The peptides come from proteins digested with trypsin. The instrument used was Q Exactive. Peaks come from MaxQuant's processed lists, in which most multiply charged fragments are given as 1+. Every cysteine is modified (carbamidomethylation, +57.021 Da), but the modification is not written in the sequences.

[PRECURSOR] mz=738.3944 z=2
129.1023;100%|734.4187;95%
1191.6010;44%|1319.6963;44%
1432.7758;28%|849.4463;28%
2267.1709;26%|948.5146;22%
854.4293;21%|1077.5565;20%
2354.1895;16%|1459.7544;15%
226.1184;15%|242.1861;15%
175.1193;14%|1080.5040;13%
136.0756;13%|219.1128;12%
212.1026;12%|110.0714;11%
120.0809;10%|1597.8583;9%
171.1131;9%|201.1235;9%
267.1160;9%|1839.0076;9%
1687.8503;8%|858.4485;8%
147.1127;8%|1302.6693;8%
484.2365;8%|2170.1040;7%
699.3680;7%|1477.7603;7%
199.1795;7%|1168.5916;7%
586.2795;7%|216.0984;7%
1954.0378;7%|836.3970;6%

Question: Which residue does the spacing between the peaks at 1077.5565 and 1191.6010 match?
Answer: The gap is 114.0445, which matches asparagine (N), residue mass 114.0429.

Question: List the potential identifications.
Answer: (+43.01)-IKNEVDPTLTFR 85%

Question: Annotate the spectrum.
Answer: a1 (129.1023), y6 (734.4187), y10 (1191.6010), y11 (1319.6963), y7 (849.4463), y8 (948.5146), y9 (1077.5565), y1 (175.1193), immonium F (120.0809), y11-NH3 (1302.6693)